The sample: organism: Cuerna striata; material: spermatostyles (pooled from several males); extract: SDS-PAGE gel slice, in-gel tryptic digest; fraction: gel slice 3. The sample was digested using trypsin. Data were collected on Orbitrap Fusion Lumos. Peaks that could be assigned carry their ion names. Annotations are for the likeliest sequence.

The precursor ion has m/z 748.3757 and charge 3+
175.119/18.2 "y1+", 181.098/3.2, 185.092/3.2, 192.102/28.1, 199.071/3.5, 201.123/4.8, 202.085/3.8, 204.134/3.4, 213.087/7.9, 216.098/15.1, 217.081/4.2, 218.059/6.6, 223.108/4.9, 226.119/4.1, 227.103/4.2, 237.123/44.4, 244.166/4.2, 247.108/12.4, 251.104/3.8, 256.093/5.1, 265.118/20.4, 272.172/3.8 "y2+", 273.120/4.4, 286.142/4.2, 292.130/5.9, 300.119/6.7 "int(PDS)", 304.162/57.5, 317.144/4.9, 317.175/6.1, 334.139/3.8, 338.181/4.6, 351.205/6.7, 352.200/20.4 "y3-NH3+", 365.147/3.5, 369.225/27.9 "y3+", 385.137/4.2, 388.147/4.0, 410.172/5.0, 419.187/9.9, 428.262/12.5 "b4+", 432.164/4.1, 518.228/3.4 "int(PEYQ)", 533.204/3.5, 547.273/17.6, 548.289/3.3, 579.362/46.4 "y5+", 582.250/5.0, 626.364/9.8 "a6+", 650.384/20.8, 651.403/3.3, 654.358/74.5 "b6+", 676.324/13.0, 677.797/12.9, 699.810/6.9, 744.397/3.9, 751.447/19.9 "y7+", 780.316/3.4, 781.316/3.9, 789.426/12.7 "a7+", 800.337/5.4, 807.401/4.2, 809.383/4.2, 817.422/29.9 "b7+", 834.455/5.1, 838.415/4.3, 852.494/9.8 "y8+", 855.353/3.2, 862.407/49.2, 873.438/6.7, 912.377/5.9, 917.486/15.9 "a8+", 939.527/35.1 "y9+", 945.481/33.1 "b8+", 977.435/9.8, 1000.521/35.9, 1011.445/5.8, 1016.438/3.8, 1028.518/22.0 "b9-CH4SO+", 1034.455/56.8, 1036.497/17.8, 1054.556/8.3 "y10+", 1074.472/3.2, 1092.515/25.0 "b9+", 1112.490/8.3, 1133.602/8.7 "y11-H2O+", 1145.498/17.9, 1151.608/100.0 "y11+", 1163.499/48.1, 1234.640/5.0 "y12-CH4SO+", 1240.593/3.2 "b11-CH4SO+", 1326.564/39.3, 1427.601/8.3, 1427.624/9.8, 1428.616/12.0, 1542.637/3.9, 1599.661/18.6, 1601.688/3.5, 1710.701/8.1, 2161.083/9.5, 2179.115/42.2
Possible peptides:
1. RLASPEYQM[Oxidation]PDSTTAPLPPR	0.99
Mods: oxidation on M9 | Elemental formula: C97H155N27O32S | Calculated monoisotopic mass: 2242.1052 Da | Intensity explained: 39% | Order not shown by the fragments: R1-S4, P5-E6, T14-A15, P16-L17
Apparently also in the isolation window: YTYSQGDTYEGDWEKDER (3+, m/z 747.98): b2+ at 265.118, y2+ at 304.162, y3+ at 419.187, y5+ at 676.324, y6+ at 862.407, y7+ at 977.435, y8+ at 1034.455, y9+ at 1163.499, y10+ at 1326.564, y11+ at 1427.601, y12+ at 1542.637, y13+ at 1599.661